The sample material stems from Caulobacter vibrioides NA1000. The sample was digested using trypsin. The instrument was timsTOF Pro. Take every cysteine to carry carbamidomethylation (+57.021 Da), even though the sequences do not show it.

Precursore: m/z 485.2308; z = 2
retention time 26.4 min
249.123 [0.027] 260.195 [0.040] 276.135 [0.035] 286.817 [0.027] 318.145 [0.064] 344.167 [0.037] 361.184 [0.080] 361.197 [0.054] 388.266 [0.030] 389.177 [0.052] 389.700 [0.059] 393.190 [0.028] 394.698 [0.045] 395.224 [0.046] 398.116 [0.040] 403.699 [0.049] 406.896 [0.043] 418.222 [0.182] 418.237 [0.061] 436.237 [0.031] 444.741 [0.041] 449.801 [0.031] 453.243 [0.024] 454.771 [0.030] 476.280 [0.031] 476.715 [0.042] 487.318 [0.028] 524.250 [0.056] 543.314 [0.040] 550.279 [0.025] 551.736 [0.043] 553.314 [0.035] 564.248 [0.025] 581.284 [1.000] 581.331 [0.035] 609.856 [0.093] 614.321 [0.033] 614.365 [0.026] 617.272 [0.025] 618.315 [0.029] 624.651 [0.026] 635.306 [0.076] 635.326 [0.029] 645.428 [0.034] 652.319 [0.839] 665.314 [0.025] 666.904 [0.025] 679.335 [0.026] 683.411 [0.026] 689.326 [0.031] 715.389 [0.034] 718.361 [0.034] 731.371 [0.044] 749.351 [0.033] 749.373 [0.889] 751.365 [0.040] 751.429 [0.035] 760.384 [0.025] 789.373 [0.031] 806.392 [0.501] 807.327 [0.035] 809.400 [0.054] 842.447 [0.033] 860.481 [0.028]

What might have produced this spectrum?
YGPAYGWR 99%

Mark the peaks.
318.145 (b3), 344.167 (y2-NH3), 361.184 (a4), 361.197 (y2), 389.177 (b4), 403.699 (y7++), 418.222 (y3), 476.715 (precursor-NH3++), 564.248 (y4-NH3), 581.284 (y4), 652.319 (y5), 749.373 (y6), 789.373 (y7-NH3), 806.392 (y7)